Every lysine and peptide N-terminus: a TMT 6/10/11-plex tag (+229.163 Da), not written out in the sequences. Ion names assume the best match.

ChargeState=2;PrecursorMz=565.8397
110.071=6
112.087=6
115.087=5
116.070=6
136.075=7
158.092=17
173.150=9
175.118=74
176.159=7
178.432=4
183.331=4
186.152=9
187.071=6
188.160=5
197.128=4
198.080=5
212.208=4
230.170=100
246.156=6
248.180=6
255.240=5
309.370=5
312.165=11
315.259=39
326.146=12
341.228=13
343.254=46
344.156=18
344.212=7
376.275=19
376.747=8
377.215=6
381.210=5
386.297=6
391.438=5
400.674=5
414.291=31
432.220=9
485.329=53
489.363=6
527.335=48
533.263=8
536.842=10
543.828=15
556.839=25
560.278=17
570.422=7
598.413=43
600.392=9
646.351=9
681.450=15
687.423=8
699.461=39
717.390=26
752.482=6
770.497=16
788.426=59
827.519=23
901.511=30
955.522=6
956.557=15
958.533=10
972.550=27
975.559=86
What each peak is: y1 +R (175.118), y4 +AGE (432.220), y5 +T (533.263), y6 +L (646.351), y7 +A (717.390), y8 +A (788.426), b1 +L (343.254), b2 +A (414.291), b3 +A (485.329), b4 +L (598.413), b5 +T (699.461), b6 +A (770.497), b7 +G (827.519), b8 +E (956.557), y1-NH3 (158.092), y3-NH3 (344.156), b5-H2O (681.450), b6-H2O (752.482), a1 (315.259), a2 (386.297), a4 (570.422), p-H2O++ (556.839), internal GE (187.071), imm. R-NH3 (112.087), whole tag (230.170)
Proposed sequence: LAALTAGER (near certain, 99%)
Mods: only the fixed ones; Chemical formula: C46[13C]4H88N13[15N]O15; Calculated monoisotopic mass: 1129.6658 Da; Explained intensity: 60%; Backbone bonds with an ion: 8 of 8; Residues whose order the peaks leave open: none

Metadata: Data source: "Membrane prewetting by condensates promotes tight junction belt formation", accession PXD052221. This one is from Canis lupus familiaris. Recorded for this sample: strain: MDCK-II. Enzymatic digestion was performed using trypsin. These spectra were measured on Orbitrap Fusion Lumos.